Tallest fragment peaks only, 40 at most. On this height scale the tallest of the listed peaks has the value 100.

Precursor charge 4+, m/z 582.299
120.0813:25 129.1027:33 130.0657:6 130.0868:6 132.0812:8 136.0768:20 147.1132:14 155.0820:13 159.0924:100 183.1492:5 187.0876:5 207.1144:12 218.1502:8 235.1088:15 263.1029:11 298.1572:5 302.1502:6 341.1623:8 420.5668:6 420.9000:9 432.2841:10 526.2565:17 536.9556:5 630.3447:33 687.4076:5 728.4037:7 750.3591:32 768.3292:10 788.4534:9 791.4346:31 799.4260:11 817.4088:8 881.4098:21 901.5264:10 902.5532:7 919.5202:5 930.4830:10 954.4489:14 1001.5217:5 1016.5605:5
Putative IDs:
  KM(+15.99)YEEALWPGWKPFDITAK (confidence 0.90)
Modifications: oxidation on M2 | Matched intensity: 68% | Backbone bonds with an ion: 8 of 18 | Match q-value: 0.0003 | From protein: Flavohemoprotein (YHB1, P39676) | Protein positions: 139-157 | Order not shown by the fragments: K1-A6, P9-W11, P13-D15, I16-T17
Explained peaks: y1 147.1132; y2 218.1502; y4 432.2841; y7 791.4346; y8 919.5202; y11(2+) 630.3447; y11(3+) 420.5668; b6 768.3292; b7 881.4098; y1-18 129.1027; y1-17 130.0868; y8-18 901.5264; b7-64 817.4088; internal PG 155.0820; internal FD-28 235.1088; internal FD 263.1029; internal WPG 341.1623; immonium F 120.0813; immonium Y 136.0768; immonium W 159.0924

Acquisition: The sample under study is from Saccharomyces cerevisiae. Protease: trypsin. Fragmentation method: HCD.